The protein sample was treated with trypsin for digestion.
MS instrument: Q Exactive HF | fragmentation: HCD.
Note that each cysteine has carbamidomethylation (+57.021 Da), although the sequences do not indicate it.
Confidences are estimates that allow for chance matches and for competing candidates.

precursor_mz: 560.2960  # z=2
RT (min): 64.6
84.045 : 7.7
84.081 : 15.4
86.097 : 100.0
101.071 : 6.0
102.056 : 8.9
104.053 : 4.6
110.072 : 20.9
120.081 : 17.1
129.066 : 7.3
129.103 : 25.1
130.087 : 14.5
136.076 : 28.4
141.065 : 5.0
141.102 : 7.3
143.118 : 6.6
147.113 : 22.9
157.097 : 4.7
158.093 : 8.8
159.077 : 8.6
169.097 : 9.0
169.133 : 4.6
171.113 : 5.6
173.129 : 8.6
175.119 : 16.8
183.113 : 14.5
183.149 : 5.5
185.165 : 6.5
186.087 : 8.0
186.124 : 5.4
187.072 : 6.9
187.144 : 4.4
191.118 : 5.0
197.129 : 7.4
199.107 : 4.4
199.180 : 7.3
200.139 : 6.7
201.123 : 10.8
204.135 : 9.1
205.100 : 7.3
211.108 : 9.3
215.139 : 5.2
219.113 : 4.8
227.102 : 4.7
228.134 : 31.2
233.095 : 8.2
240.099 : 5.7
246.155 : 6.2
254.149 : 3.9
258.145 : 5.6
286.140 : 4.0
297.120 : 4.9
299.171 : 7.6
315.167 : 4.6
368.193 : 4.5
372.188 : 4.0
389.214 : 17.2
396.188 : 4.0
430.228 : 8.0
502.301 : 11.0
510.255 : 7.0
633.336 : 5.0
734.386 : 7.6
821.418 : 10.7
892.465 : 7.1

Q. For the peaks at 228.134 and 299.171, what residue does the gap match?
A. The observed gap, 71.037, agrees with the residue mass of alanine (A), 71.037.

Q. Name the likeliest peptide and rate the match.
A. LNASTMLGQGK, 0.99

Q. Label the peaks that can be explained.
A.
147.11,y1
204.14,y2
389.21,y4
502.30,y5
633.34,y6
734.39,y7
821.42,y8
228.13,b2
299.17,b3
129.10,y1-H2O
130.09,y1-NH3
186.12,y2-H2O
315.17,y3-NH3
372.19,y4-NH3
211.11,b2-NH3
368.19,b4-H2O
200.14,a2
141.07,int(AS-H2O)
143.12,int(LG-CO)
158.09,int(NA-CO)
159.08,int(AS)
171.11,int(LG)
186.09,int(NA)
205.10,int(TM-CO)
233.10,int(TM)
84.05,immonium Q-NH3
84.08,immonium K-NH3
86.10,immonium L/I
101.07,immonium Q
104.05,immonium M

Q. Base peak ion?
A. The signal at m/z 86.097 is annotated immonium L/I: the immonium ion of leucine or isoleucine.

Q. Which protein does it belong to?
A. Multifunctional fusion protein (alh-6, G5EC31, Caenorhabditis elegans), residues 143 to 153.

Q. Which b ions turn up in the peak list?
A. b2 and b3.